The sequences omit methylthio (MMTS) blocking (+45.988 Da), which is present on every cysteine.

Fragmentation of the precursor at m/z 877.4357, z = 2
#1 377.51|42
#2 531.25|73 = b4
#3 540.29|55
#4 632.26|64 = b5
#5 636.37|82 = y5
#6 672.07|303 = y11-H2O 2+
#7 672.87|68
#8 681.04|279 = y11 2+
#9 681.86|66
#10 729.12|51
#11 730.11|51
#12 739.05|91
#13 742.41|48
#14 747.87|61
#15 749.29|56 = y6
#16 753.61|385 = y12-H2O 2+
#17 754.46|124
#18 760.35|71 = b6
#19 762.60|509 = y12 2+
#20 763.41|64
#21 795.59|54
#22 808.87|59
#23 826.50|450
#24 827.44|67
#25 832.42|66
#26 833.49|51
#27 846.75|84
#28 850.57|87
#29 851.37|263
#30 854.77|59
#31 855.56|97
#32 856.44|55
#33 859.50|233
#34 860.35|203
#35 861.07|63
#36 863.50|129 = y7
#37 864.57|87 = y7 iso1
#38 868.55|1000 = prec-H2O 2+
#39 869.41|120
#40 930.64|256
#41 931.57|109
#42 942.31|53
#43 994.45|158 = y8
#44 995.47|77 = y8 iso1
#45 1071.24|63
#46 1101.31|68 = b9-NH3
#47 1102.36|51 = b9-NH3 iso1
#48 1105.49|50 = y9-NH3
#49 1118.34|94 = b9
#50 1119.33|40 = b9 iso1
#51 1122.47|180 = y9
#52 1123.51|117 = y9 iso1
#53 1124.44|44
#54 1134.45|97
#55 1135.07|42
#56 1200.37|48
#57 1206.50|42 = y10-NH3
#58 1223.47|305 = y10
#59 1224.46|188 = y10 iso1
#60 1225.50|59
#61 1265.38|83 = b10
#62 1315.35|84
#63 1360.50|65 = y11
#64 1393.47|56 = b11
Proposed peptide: TEYHTQMNLFQTLK
Conf.: near certain, 99%
Molecular formula: C78H120N20O24S; Calculated mass: 1752.8505 Da; Share of listed intensity explained: 56%; Cleavages seen: 10 of 13; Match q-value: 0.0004; Source protein: Uncharacterized protein (BEMITA_LOCUS12434, A0A9P0AL26)

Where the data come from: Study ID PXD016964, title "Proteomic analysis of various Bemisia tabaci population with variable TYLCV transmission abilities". The sample material stems from Bemisia tabaci. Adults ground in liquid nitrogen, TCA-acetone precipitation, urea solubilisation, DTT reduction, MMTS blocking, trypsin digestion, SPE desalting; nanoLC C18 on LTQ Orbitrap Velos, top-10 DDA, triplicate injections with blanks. The sample: material: whole adult insects; medium: cotton seedlings. Cleavage enzyme: trypsin. MS used: LTQ Orbitrap Velos. Low-resolution MS/MS; allow 0.5 m/z on fragment masses.